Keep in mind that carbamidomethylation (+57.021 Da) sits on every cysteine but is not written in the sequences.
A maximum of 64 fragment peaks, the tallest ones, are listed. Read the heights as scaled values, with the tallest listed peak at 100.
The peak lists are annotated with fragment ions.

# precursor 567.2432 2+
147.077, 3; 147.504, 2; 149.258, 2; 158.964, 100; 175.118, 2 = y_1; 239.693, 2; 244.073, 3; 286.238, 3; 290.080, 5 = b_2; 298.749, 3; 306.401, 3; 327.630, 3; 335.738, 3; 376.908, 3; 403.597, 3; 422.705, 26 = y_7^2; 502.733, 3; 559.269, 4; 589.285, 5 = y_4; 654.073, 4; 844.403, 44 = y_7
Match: ECPGTHNYR [0.90]
Modifications: only the fixed ones | Molecular formula: C46H68N16O16S | Calculated mass: 1132.4720 Da | Error: -0.1 ppm

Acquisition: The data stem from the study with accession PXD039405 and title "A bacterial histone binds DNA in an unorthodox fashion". Conditions of this sample: organism: Bdellovibrio bacteriovorus; material: cells; extract: whole cell extract; method: Q Exactive, HCD, 120 min gradient. Peptides were generated by digestion with trypsin. Fragmented by HCD.